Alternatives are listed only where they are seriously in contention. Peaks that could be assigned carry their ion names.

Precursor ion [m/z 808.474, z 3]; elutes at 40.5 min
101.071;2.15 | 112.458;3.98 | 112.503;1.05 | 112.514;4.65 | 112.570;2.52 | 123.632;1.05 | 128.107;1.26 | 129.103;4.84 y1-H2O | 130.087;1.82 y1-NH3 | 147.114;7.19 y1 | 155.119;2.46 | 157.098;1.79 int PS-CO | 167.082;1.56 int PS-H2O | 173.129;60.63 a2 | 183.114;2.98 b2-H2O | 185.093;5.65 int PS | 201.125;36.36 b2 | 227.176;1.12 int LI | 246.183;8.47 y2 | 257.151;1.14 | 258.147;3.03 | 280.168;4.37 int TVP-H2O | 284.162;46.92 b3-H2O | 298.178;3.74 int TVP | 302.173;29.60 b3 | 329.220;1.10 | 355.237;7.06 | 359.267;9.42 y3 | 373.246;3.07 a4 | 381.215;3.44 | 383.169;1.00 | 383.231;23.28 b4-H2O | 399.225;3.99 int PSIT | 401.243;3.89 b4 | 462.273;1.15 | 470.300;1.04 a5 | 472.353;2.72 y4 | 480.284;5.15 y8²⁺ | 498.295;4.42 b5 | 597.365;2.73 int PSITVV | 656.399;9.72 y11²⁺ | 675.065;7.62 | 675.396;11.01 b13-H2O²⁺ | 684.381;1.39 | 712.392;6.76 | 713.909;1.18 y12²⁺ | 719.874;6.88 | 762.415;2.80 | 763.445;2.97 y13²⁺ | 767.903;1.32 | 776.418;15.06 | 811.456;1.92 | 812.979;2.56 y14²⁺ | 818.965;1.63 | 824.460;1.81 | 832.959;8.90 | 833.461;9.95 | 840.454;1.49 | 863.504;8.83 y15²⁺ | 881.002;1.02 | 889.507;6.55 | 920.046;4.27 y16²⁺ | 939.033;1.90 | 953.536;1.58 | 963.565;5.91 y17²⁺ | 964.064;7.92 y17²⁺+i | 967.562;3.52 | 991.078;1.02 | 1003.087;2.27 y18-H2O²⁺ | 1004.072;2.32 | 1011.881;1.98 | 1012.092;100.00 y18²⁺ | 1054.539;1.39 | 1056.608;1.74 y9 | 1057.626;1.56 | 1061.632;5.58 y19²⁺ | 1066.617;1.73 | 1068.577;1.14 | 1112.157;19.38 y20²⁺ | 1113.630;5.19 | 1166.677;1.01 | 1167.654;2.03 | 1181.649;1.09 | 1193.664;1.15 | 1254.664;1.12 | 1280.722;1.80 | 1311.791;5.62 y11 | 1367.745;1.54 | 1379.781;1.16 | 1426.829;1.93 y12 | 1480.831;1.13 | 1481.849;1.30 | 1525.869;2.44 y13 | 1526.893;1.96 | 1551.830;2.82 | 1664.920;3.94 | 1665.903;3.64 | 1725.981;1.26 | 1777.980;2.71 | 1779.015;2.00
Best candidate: TVTVPSITVVDVRPEMNLILVK
Reliability: 99%
Calculated mass: 2422.3869 Da
Matched intensity: 74%
Backbone bonds with an ion: 16 of 21

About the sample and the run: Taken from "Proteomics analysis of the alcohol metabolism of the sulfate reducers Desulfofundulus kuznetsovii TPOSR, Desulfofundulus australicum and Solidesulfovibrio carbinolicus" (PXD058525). Experimental condition: material: cells; genotype: wild type; treatment: electron donor: ethanol; dose: 20 mM; medium: sulfate basal medium with cobalt and vitamin B12; time: mid-exponential phase. Proteins were subjected to digestion with trypsin. Fragment spectra were generated by HCD and measured on Orbitrap Exploris 480.